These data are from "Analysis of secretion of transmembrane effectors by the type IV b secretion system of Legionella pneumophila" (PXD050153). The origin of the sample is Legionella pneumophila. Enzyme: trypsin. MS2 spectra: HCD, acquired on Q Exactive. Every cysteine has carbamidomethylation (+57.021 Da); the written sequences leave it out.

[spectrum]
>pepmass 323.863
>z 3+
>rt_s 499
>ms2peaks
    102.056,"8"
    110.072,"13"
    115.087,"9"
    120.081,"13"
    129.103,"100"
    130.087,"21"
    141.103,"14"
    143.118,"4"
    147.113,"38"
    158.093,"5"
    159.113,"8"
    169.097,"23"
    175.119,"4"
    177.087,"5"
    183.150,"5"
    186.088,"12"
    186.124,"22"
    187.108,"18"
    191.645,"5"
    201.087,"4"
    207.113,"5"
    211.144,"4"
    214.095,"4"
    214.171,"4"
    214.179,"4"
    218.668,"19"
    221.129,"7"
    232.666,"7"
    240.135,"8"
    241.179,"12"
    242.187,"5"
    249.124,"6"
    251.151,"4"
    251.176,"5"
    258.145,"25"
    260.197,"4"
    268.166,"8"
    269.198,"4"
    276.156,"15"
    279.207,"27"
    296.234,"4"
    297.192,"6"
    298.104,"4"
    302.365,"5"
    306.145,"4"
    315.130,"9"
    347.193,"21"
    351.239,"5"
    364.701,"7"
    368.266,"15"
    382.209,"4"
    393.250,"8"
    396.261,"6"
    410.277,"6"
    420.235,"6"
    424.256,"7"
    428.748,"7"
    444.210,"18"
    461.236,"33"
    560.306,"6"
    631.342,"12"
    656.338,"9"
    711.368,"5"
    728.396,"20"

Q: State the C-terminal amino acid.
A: K = lysine.

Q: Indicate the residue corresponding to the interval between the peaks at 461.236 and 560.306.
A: The difference is 99.070, which corresponds to valine (V), residue mass 99.068.

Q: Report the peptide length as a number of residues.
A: 9 residues.

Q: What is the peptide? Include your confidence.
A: IKPAVNAEK
Posterior probability: 0.99

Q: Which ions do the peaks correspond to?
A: imm E (102.056), y1-H2O (129.103), y1-NH3 (130.087), y1 (147.113), b2 (242.187), y2-H2O (258.145), int PAV (268.166), y2 (276.156), int KPA (297.192), int NAE (315.130), y3 (347.193), y7²⁺ (364.701), int PAVN (382.209), b4-NH3 (393.250), int KPAV (396.261), b4 (410.277), y8-NH3²⁺ (420.235), y8²⁺ (428.748), y4-NH3 (444.210), y4 (461.236), y5 (560.306), y6 (631.342), y7-NH3 (711.368), y7 (728.396)

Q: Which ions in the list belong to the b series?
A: b2 and b4.